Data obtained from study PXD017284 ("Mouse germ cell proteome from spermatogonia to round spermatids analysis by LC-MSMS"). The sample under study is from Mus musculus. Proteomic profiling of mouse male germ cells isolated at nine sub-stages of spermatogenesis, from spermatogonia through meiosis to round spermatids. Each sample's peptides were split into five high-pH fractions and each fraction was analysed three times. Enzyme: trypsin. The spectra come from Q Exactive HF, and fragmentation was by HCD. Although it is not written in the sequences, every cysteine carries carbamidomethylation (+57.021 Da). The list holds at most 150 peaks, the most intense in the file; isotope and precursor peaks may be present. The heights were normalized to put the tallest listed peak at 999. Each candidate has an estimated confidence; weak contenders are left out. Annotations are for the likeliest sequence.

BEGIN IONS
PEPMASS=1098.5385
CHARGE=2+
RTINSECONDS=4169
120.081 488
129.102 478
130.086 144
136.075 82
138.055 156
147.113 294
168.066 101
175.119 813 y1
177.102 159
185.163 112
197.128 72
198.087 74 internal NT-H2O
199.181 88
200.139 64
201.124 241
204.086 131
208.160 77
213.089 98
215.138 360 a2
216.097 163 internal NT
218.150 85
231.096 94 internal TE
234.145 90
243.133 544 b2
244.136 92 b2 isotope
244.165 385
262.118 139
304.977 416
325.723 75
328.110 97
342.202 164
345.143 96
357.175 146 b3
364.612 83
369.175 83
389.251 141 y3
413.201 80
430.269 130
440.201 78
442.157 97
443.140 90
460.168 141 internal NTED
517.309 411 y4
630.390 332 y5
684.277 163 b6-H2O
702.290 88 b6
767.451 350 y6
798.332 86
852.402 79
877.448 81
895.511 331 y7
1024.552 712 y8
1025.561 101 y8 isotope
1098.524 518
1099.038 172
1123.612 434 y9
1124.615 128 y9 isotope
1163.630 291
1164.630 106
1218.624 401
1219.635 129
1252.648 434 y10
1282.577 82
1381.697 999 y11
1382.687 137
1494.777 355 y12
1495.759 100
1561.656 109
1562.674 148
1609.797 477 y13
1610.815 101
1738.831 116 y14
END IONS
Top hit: LENTEDIEEVEQHIQTIR (0.99)
Precursor error: -3.7 ppm | Explained intensity: 52% | Cleavages seen: 15 of 17 | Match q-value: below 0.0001 | Protein: Lysosomal cobalamin transport escort protein LMBD1 (Lmbrd1, Q8K0B2) | Protein positions: 232-249 | Neutral mass: 2195.062 Da | Order not fixed by the main ion series: L1-E2, T16-I17